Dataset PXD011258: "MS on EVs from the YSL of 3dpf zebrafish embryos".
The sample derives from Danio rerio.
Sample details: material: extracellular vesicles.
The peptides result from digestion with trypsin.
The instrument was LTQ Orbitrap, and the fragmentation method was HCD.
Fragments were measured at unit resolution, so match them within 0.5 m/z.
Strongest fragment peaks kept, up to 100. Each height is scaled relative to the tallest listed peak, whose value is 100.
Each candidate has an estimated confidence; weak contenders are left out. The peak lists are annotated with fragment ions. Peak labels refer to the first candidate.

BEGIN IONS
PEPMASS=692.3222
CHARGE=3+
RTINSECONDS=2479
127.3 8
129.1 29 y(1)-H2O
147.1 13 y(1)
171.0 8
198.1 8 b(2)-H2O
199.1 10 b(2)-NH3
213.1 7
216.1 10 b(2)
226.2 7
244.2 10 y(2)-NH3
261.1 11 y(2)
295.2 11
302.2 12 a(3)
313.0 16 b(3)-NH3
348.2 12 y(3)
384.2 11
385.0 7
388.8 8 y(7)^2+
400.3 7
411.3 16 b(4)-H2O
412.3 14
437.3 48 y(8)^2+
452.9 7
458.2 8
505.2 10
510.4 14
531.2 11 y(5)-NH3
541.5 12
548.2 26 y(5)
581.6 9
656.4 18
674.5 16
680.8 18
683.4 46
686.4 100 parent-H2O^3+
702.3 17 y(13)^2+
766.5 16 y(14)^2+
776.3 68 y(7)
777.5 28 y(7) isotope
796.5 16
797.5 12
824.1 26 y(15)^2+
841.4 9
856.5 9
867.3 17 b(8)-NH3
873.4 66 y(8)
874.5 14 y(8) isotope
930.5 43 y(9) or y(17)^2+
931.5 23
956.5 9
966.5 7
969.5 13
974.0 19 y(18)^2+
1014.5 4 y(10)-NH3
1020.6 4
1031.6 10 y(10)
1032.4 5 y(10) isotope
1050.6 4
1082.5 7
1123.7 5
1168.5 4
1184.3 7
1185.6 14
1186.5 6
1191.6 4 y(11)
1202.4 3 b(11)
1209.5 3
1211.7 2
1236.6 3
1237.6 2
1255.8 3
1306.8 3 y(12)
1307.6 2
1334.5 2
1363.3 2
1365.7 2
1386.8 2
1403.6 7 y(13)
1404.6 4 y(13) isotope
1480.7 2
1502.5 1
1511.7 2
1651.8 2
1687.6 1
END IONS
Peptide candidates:
1) QSNVDKPDC(cam)TGPPMSLSNK (prob. 0.99)
Modifications: carbamidomethylation on C9; Chemical formula: C84H139N25O32S2; Calculated mass: 2073.9459 Da; Mass error: -0.6 ppm; Bond coverage: 14 of 18; Residues whose order the peaks leave open: N3-V4, T10-G11, P13-M14, S15-L16